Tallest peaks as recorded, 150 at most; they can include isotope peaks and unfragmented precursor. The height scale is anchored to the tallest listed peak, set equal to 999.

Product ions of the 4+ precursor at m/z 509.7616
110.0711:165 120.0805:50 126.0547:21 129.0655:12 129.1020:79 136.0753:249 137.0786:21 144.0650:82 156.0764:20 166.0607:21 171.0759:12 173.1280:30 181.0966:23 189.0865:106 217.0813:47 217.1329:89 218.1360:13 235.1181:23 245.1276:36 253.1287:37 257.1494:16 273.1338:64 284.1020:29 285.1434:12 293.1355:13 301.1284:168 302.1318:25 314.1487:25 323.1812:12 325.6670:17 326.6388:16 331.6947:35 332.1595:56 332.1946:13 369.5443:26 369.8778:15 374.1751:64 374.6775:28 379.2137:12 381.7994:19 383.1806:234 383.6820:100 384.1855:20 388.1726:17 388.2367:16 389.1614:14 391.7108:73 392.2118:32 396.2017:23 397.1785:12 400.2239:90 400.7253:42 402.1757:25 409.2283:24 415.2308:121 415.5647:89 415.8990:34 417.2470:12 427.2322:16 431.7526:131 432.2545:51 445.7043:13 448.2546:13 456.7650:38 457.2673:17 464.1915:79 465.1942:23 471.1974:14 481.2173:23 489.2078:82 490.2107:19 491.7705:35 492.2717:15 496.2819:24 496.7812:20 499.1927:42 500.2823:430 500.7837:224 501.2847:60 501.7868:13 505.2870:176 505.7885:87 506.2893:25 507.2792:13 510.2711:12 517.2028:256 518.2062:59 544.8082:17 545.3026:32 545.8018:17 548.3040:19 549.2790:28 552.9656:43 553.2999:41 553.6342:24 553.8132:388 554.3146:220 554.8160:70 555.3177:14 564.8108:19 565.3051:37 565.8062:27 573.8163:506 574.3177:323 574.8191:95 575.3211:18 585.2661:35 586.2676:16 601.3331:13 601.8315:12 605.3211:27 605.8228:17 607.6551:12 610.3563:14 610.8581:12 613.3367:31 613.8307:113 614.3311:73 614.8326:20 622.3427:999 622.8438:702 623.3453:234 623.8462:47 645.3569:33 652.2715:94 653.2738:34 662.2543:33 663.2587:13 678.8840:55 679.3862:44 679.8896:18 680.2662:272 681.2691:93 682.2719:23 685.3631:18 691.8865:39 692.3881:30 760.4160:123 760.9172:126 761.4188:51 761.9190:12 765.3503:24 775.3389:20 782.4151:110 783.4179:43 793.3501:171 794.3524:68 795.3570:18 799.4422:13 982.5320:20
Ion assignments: y1+ +H 156.08, y2+ +P 253.13, y3+ +R 409.23, y6+ +PHR 799.44, y6++ 400.22, y7++ +L 456.77, y8++ +S 500.28, y9++ +F 573.82, y10++ +P 622.34, y10+++ 415.23, y11++ +L 678.88, y12++ +Y 760.42, y12+++ 507.28, y13+++ +H 552.97, b2+ +DT 217.08, b4+ +YH 517.20, b5+ +Y 680.27, b6+ +L 793.35, b6++ 397.18, b7++ +P 445.70, y2-H2O+ 235.12, y4-NH3+ 548.30, y5-NH3+ 685.36, y6-NH3+ 782.42, y6-NH3++ 391.71, y7-NH3++ 448.25, y8-NH3+ 982.53, y8-NH3++ 491.77, y9-H2O++ 564.81, y9-NH3++ 565.31, y10-H2O++ 613.34, y10-NH3++ 613.83, b4-H2O+ 499.19, b5-H2O+ 662.25, b6-H2O+ 775.34, b6-H2O++ 388.17, a2+ 189.09, a4+ 489.21, a5+ 652.27, a6+ 765.35, internal-PF-CO 217.13, internal-PF 245.13, internal-YH-CO 273.13, internal-YH 301.13, internal-PFS-H2O 314.15, internal-PFS 332.16, internal-TYH 402.18, internal-YHY 464.19, H immonium 110.07, F immonium 120.08, Y immonium 136.08, Y immonium M+1 137.08, internal-PF-CO M+1 218.14, internal-YH M+1 302.13, y6-NH3++ M+1 392.21, y6++ M+1 400.73, y10+++ M+1 415.56, y10+++ M+2 415.90, y7++ M+1 457.27, internal-YHY M+1 465.19, a4+ M+1 490.21, y8-NH3++ M+1 492.27, y8++ M+1 500.78, y8++ M+2 501.28, y8++ M+3 501.79, b4+ M+1 518.21, y13+++ M+1 553.30, y13+++ M+2 553.63, y9-NH3++ M+1 565.81, y9++ M+1 574.32, y9++ M+2 574.82, y9++ M+3 575.32, y10-NH3++ M+1 614.33, y10-NH3++ M+2 614.83, y10++ M+1 622.84, y10++ M+2 623.35, y10++ M+3 623.85, a5+ M+1 653.27, b5-H2O+ M+1 663.26, y11++ M+1 679.39, y11++ M+2 679.89, b5+ M+1 681.27, b5+ M+2 682.27, y12++ M+1 760.92, y12++ M+2 761.42, y12++ M+3 761.92, y6-NH3+ M+1 783.42, b6+ M+1 794.35, b6+ M+2 795.36
Possible sequences: {"DTYHYLPFSLPHRRPH": "near certain"}
Mods: none; Chemical formula: C95H134N28O23; Calculated mass: 2035.0177 Da; Matched intensity: 75%; Species: Homo sapiens; Neutral mass: 2035.017 Da; Order taken from the database: D1-T2, P11-R13

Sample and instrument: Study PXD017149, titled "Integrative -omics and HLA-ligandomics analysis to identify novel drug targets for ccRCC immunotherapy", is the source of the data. The analysed material came from Homo sapiens. Take into account that no protease digestion was applied to these peptides. Mass spectrometer LTQ Orbitrap, fragmentation HCD.